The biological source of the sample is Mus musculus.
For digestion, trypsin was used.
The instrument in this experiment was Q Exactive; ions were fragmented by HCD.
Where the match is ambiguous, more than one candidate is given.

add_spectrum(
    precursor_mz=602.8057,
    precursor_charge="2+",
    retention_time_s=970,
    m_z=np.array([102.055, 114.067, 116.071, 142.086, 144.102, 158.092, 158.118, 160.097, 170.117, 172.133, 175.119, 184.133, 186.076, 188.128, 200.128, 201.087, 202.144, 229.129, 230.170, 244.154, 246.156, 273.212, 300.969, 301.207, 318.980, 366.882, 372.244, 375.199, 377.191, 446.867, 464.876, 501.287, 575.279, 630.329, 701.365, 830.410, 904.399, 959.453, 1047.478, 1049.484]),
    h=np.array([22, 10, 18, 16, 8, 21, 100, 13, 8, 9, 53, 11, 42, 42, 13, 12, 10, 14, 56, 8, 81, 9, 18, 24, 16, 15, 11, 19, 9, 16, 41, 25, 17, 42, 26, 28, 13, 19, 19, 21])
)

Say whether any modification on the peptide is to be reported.
Yes - a TMT 6/10/11-plex tag on the N-terminus.

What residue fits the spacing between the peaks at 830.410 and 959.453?
The separation is 129.043, consistent with glutamate (E) at residue mass 129.043.

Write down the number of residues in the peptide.
9 residues.

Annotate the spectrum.
175.119: y1+ +R | 246.156: y2+ +A | 375.199: y3+ +E | 575.279: y5+ +AE | 904.399: y8+ +AEE | 301.207: b1+ +[+229.1629]-A | 372.244: b2+ +A | 501.287: b3+ +E | 630.329: b4+ +E | 701.365: b5+ +A | 830.410: b6+ +E | 959.453: b7+ +E | 158.092: y1-NH3+ | 229.129: y2-NH3+ | 273.212: a1+ | 201.087: int. AE | 102.055: immonium E | 230.170: whole tag

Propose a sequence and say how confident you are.
1) [+229.1629]-AAEEAEEAR	99%